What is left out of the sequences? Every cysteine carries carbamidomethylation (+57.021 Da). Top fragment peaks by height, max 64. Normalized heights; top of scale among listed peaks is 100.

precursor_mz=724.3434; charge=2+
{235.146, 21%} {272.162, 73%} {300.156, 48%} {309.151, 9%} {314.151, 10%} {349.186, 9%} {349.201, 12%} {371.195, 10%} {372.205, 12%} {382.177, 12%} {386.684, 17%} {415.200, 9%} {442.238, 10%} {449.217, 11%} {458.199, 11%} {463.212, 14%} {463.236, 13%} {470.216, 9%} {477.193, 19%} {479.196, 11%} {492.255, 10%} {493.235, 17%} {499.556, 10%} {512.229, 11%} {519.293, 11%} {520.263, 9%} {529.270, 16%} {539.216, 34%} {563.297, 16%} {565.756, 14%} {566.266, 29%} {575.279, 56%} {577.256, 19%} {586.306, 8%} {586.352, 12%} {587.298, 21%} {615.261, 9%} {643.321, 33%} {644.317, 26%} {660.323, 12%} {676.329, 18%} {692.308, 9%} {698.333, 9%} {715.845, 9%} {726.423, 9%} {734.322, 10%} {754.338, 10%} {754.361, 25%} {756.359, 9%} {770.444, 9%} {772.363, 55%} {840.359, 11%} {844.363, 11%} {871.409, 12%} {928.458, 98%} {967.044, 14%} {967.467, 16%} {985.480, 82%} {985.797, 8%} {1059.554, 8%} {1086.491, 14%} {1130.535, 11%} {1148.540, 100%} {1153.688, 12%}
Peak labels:
ion	m/z
y5	529.270
y7 +GG	643.321
y8 +E	772.363
y8^2+	386.684
y10 +GV	928.458
y11 +G	985.480
y11^2+	493.235
y12 +Y	1148.540
b3 +[Acetyl]-SAV	300.156
b4 +Y	463.212
b6 +GG	577.256
b7 +V	676.329
y8-18	754.338
y11-18	967.467
y12-18	1130.535
y12-18^2+	565.756
y12-17^2+	566.266
a3	272.162
precursor-17^2+	715.845
Peptide: [Acetyl]-SAVYGGVEGGGTHSK
Estimated probability: 99%
Mods: acetylation on the N-terminus | Precursor error: -1.2 ppm | Matched intensity: 53% | Measured neutral mass: 1446.672 Da | Residues the ladder does not order: S1-V3, G11-K15

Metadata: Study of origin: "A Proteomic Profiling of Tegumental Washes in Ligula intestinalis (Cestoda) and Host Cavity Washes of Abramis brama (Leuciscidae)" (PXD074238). Digestion protease: trypsin. Instrument for these spectra: timsTOF Pro.